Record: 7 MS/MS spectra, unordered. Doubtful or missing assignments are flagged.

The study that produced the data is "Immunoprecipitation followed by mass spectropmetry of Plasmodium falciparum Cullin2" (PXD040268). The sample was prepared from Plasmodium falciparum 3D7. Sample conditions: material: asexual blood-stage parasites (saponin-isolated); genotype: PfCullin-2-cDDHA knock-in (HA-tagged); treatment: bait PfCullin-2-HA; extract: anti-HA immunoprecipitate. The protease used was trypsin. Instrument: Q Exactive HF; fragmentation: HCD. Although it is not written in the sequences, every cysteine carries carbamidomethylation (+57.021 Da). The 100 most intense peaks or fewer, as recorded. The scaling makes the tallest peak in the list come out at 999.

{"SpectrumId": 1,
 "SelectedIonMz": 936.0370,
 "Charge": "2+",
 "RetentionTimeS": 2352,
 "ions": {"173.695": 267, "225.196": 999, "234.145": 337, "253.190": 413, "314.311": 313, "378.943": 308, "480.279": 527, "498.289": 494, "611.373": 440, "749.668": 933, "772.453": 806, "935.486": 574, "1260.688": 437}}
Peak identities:
y2 234.145
y7 772.453
y11 1260.688
b2 253.190
b5 498.289
b6 611.373
b5-18 480.279
a2 225.196
Call: [Delta:H(2)C(2)]-LLSTGLVQNFPNTIISK
Conf.: 40%
Competing matches: none
Measured neutral mass: 1870.059 Da

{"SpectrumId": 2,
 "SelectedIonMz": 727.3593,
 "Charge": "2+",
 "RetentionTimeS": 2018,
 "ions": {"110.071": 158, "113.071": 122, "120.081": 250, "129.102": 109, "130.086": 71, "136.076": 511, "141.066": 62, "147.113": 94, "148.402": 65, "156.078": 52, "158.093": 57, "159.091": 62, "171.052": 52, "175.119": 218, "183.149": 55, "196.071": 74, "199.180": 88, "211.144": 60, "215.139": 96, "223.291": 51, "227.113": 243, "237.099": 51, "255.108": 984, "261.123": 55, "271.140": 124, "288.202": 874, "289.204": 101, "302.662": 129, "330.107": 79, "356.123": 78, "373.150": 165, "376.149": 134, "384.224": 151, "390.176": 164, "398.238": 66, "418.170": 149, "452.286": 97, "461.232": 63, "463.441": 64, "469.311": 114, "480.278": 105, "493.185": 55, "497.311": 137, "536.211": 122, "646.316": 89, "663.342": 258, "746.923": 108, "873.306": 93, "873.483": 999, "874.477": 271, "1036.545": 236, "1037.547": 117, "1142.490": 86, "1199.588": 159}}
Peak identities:
y1 175.119
y2 288.202
y5 663.342
y7 873.483
y8 1036.545
b1 141.066
b2 255.108
b3 418.170
y1-17 158.093
y5-17 646.316
b2-18 237.099
a1 113.071
a2 227.113
a3 390.176
int(PL-28) 183.149
int(PL) 211.144
int(YP) 261.123
int(PYD) 376.149
Imm-Y 136.076
y2 iso1 289.204
y8 iso1 1037.547
Call: [Delta:H(2)C(2)]-NNYYPLPYDIR
Conf.: 85%
Competing matches: none
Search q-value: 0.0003 | Measured neutral mass: 1452.704 Da

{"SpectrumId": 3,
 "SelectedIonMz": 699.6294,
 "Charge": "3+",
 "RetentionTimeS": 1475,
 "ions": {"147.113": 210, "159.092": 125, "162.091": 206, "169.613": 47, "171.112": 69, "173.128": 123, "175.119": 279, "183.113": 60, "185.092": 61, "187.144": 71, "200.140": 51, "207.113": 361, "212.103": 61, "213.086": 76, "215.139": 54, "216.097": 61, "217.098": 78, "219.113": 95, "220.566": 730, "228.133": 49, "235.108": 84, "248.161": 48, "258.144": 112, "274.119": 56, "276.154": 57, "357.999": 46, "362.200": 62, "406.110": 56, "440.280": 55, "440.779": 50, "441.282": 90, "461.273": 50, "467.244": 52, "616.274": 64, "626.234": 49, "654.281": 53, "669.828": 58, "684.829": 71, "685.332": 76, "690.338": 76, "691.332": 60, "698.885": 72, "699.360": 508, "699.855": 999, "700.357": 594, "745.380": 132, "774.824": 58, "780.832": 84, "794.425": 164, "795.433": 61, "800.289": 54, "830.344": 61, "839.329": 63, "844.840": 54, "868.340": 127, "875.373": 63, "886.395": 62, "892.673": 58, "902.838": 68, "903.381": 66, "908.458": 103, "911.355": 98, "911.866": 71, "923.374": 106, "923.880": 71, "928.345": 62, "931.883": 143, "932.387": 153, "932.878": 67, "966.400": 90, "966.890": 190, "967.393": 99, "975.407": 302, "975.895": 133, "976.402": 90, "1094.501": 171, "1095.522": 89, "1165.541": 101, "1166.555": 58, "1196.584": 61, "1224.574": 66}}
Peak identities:
y1 147.113
y2 248.161
y3 362.200
y4 461.273
y15^2 903.381
y16^2 931.883
y17^2 975.407
b2 235.108
y8-18^2 467.244
y9-17 1094.501
y16-17^2 923.374
y17-18^2 966.400
y17-17^2 966.890
b2-18 217.098
b3-18 274.119
a2 207.113
y16-17^2 iso1 923.880
y16^2 iso1 932.387
y17-17^2 iso1 967.393
Call: FSGELNNEGCFSQQVNTK with a potassium ion in place of a proton (+37.956 Da) (unlocalised)
Conf.: 40%
Competing matches: none
Measured neutral mass: 2095.866 Da

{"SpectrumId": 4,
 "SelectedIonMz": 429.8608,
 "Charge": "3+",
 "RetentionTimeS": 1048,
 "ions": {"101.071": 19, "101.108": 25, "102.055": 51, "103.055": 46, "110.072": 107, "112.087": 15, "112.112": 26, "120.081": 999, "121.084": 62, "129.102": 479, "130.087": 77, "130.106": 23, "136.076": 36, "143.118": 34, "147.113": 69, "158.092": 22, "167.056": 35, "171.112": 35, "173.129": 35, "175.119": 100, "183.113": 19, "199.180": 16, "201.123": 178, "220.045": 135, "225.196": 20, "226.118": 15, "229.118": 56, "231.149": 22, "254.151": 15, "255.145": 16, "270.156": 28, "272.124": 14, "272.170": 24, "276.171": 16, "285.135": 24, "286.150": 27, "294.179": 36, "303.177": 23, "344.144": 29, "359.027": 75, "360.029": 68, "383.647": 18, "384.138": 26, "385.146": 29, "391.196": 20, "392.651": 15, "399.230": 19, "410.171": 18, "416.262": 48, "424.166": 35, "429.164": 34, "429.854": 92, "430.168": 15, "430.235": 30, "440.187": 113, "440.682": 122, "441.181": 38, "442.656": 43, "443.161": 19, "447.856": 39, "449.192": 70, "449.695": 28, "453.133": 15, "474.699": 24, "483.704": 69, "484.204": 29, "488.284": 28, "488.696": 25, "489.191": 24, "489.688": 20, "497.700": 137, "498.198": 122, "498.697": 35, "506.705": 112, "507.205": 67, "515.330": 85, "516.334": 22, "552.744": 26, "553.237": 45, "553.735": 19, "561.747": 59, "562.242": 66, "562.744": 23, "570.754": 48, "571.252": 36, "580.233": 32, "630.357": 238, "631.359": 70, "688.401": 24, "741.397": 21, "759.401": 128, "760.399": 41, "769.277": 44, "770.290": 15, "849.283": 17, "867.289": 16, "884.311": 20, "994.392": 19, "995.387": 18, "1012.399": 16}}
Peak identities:
y1 147.113
y2 294.179
y6^2 392.651
y7^2 449.192
y8 1012.399
y8^2 506.705
y9^2 570.754
b2 276.171
b3 391.196
b8 994.392
b8^2 497.700
y1-18 129.102
y1-17 130.087
y6-18^2 383.647
y6-17^2 384.138
y7-18^2 440.187
y7-17^2 440.682
y9-18^2 561.747
y9-17^2 562.242
b8-18^2 488.696
b8-17^2 489.191
int(LG-28) 143.118
int(LG) 171.112
int(DL-28) 201.123
int(DL) 229.118
int(HF) 285.135
Imm-K 101.108
Imm-E 102.055
Imm-H 110.072
Imm-F 120.081
Imm-F iso1 121.084
y1-18 iso1 130.106
y7-17^2 iso1 441.181
y7^2 iso1 449.695
b8^2 iso1 498.198
b8^2 iso2 498.697
y8^2 iso1 507.205
y9-17^2 iso1 562.744
y9^2 iso1 571.252
b8 iso1 995.387
Call: FKDLGEEHFK + a calcium ion in place of two protons (+37.947 Da) (site open)
Conf.: 90%
Competing matches: none
Measured neutral mass: 1286.561 Da

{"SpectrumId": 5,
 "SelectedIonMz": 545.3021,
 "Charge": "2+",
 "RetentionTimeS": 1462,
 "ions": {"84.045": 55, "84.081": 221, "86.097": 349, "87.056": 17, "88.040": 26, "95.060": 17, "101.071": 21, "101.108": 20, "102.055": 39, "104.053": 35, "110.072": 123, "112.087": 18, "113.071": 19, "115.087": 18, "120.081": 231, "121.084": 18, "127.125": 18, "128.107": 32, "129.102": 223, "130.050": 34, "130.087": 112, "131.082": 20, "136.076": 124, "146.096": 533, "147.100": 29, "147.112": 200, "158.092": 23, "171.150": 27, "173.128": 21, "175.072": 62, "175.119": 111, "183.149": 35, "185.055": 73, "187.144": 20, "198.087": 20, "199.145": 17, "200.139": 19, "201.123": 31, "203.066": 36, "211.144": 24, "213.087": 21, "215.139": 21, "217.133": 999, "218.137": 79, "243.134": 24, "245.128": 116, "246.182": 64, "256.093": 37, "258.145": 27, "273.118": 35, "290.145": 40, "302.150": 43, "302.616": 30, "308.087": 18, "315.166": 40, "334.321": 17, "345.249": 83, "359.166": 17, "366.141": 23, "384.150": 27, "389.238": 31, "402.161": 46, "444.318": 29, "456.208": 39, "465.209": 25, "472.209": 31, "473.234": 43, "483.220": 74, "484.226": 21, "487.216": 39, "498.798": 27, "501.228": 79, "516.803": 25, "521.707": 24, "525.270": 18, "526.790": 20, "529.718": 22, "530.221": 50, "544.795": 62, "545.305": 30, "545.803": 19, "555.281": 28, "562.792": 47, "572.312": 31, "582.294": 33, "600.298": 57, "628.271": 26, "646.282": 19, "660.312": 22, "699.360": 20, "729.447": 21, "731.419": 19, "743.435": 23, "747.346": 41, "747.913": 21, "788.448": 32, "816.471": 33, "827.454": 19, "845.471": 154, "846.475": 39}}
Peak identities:
y1 147.112
y2 246.182
y3 345.249
y4 444.318
y8 788.448
y9 845.471
b2 245.128
b3 302.150
b7 646.282
y1-18 129.102
y1-17 130.087
y9-18 827.454
b7-18 628.271
a2 217.133
int(GGGT) 273.118
Imm-E-18 84.045
Imm-K-17 84.081
Imm-K 101.108
Imm-E 102.055
Imm-F 120.081
Imm-F iso1 121.084
a2 iso1 218.137
y9 iso1 846.475
Call: [Delta:H(2)C(2)]-AFGGGTEVVVK
Conf.: 85%
Competing matches: none
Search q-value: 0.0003 | Measured neutral mass: 1088.590 Da

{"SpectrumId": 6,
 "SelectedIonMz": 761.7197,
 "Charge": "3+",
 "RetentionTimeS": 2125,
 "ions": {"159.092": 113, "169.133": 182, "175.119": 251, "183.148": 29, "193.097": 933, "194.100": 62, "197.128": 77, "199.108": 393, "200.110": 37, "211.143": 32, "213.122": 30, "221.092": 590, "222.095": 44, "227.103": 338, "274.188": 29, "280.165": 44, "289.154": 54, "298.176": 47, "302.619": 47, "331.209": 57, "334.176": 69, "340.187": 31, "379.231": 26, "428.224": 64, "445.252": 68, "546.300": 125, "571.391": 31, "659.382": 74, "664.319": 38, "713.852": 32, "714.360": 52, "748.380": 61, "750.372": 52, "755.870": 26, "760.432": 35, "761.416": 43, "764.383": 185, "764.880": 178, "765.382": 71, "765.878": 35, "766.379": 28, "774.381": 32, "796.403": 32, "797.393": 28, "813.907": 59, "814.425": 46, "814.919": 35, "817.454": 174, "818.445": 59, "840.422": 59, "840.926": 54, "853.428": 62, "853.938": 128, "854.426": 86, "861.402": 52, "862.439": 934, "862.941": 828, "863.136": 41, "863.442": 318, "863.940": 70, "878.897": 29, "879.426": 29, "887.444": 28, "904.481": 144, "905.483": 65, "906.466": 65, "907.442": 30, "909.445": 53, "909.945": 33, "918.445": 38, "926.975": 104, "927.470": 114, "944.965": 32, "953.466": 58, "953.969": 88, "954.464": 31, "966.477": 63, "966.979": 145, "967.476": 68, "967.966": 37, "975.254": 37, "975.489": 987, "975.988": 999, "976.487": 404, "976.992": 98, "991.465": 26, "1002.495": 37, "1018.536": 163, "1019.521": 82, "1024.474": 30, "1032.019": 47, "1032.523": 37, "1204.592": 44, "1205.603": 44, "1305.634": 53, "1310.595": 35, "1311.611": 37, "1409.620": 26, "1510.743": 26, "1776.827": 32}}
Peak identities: nothing assigned
Call: no confident match
Measured neutral mass: 2282.137 Da

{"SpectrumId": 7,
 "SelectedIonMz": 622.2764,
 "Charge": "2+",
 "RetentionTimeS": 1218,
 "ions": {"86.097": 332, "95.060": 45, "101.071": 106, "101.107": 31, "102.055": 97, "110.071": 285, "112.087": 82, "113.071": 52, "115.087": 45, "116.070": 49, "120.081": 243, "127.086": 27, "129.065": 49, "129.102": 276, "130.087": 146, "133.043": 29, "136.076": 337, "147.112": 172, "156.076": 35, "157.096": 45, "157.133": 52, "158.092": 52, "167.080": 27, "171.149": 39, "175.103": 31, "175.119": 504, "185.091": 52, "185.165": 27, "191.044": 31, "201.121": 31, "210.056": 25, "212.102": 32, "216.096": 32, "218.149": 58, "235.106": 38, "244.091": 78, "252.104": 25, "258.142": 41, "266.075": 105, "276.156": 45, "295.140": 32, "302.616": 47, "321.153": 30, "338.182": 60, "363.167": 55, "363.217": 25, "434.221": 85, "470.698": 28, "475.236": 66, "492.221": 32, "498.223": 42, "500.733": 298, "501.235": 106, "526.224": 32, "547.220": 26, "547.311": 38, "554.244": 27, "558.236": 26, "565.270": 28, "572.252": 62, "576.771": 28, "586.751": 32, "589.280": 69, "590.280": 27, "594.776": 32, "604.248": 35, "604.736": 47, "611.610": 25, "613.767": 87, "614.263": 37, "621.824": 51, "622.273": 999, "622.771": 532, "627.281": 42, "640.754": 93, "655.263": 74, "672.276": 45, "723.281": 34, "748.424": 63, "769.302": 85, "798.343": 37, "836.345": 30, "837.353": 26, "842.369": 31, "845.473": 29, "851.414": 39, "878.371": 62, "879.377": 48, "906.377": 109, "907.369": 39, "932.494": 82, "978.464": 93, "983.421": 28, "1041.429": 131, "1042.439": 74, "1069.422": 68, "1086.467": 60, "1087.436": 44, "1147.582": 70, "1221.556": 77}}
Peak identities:
y1 175.119
y2 338.182
y3 475.236
y4 589.280
y7 978.464
y8^2 558.236
y9^2 586.751
b2 129.065
b3 266.075
b5 526.224
b6 655.263
b7 769.302
b8 906.377
b9 1069.422
y1-17 158.092
y2-17 321.153
y4-17 572.252
a2 101.071
a8 878.371
a9 1041.429
precursor-17^2 613.767
precursor^2 622.273
int(EN-28) 216.096
int(EN) 244.091
Imm-L/I 86.097
Imm-E 102.055
Imm-H 110.071
Imm-R-17 112.087
Imm-F 120.081
Imm-Y 136.076
y4 iso1 590.280
precursor-17^2 iso1 614.263
precursor^2 iso1 622.771
a8 iso1 879.377
a9 iso1 1042.439
Call: AGDFLENHYR with a sodium ion in place of a proton (+21.982 Da) (unlocalised)
Conf.: 90%
Competing matches: none
Measured neutral mass: 1242.538 Da